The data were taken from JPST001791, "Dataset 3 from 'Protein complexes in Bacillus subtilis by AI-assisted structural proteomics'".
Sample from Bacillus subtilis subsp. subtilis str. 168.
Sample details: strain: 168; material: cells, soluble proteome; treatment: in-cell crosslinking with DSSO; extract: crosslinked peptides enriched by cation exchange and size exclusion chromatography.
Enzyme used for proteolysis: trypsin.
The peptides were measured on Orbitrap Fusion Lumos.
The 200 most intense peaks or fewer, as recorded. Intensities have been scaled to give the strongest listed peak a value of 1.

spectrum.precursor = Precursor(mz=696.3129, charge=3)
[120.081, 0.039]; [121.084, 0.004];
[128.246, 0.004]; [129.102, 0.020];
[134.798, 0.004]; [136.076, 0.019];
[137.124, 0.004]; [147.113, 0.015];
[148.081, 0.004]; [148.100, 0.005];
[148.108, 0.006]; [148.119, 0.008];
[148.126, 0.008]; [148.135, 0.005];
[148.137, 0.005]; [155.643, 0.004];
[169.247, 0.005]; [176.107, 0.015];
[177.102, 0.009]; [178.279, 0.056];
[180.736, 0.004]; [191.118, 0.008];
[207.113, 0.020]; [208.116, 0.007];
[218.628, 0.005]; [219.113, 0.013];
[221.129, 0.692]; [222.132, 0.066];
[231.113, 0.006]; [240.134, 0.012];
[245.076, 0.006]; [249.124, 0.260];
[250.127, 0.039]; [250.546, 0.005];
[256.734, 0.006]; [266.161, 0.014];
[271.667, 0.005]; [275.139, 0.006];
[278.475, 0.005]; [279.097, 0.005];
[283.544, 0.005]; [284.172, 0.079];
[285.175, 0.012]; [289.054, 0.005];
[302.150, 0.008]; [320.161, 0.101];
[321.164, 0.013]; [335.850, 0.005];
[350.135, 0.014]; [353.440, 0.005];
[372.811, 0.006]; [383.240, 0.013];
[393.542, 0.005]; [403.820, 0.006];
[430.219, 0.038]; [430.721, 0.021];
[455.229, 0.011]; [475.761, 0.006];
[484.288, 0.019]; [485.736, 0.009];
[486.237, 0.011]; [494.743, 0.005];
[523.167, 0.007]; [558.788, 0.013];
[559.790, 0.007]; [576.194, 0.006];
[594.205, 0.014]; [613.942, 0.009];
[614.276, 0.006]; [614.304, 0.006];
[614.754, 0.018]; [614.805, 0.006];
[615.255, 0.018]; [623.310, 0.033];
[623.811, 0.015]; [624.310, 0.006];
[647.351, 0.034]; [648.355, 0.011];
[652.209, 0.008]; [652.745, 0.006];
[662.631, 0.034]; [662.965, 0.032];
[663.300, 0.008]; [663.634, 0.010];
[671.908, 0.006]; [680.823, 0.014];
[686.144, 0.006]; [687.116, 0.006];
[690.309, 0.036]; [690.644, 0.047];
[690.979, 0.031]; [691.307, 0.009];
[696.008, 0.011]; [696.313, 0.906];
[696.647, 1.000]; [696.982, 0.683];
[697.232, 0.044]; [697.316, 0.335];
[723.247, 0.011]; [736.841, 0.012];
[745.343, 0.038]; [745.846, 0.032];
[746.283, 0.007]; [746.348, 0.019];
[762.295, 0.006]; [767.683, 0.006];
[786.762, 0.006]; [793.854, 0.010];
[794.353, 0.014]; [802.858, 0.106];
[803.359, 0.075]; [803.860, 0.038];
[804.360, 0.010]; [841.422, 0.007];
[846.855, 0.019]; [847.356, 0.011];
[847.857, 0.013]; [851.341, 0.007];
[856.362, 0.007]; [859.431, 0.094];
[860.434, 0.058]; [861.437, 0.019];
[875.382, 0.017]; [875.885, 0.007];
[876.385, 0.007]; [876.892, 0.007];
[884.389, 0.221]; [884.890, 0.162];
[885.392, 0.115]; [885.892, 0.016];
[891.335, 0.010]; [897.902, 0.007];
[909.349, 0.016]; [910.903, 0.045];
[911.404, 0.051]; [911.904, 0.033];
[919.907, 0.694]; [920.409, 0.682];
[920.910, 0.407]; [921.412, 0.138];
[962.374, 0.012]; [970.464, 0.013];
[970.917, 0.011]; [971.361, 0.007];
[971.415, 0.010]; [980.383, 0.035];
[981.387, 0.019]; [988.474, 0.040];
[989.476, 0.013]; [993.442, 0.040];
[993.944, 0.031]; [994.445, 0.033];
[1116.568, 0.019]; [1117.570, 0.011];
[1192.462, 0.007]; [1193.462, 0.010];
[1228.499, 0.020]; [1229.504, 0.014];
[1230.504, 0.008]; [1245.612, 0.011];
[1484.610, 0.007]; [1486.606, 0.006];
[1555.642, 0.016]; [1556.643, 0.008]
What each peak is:
y1 147.11
y2 284.17
y3 383.24
y4 484.29
y5 647.35
y7 859.43
y7++ 430.22
y8 988.47
y8++ 494.74
y9 1116.57
y9++ 558.79
y10 1245.61
y10++ 623.31
y11++ 680.82
y12++ 745.34
y13++ 802.86
y14++ 884.39
y15++ 919.91
y16++ 993.44
y16+++ 662.63
b2 249.12
b3 320.16
b8 971.36
b10 1228.50
b10++ 614.75
b16++ 970.92
y1-H2O 129.10
y2-H2O 266.16
y7-H2O 841.42
y8-H2O 970.46
y8-H2O++ 485.74
y10-H2O++ 614.30
y13-H2O++ 793.85
y14-H2O++ 875.38
y15-H2O++ 910.90
b2-H2O 231.11
b3-H2O 302.15
a2 221.13
parent-H2O+++ 690.31
parent+++ 696.31
internal-FA-CO 191.12
internal-FA 219.11
internal-DE 245.08
internal-YD 279.10
internal-AYD 350.14
internal-YDED 523.17
immonium F 120.08
immonium Y 136.08
immonium F isotope 121.08
a2 isotope 222.13
b2 isotope 250.13
y2 isotope 285.18
b3 isotope 321.16
y7++ isotope 430.72
y8-H2O++ isotope 486.24
y10-H2O++ isotope 614.81
b10++ isotope 615.26
y10++ isotope 623.81
y10++ 2nd isotope 624.31
y5 isotope 648.36
y16+++ isotope 662.97
y16+++ 2nd isotope 663.30
y16+++ 3rd isotope 663.63
parent-H2O+++ isotope 690.64
parent-H2O+++ 2nd isotope 690.98
parent-H2O+++ 3rd isotope 691.31
parent+++ isotope 696.65
parent+++ 2nd isotope 696.98
parent+++ 3rd isotope 697.32
y12++ isotope 745.85
y12++ 2nd isotope 746.35
y13-H2O++ isotope 794.35
y13++ isotope 803.36
y13++ 2nd isotope 803.86
y13++ 3rd isotope 804.36
y7 isotope 860.43
y7 2nd isotope 861.44
y14-H2O++ isotope 875.89
y14-H2O++ 2nd isotope 876.39
y14-H2O++ 3rd isotope 876.89
y14++ isotope 884.89
y14++ 2nd isotope 885.39
y14++ 3rd isotope 885.89
y15-H2O++ isotope 911.40
y15-H2O++ 2nd isotope 911.90
y15++ isotope 920.41
y15++ 2nd isotope 920.91
y15++ 3rd isotope 921.41
b16++ isotope 971.42
y8 isotope 989.48
y16++ isotope 993.94
y16++ 2nd isotope 994.45
y9 isotope 1117.57
b10 isotope 1229.50
b10 2nd isotope 1230.50
Best match: TFAYDEDEKEPDYTVHK
Certainty: 99%
Elemental formula: C93H131N21O34
Calculated monoisotopic mass: 2085.9167 Da
Error: +0.1 ppm
Intensity explained: 93%
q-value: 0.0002
Protein: Uncharacterized ATPase YjoB (yjoB, O34703)
Location: 85-101
Residues the ladder does not order: P11-D12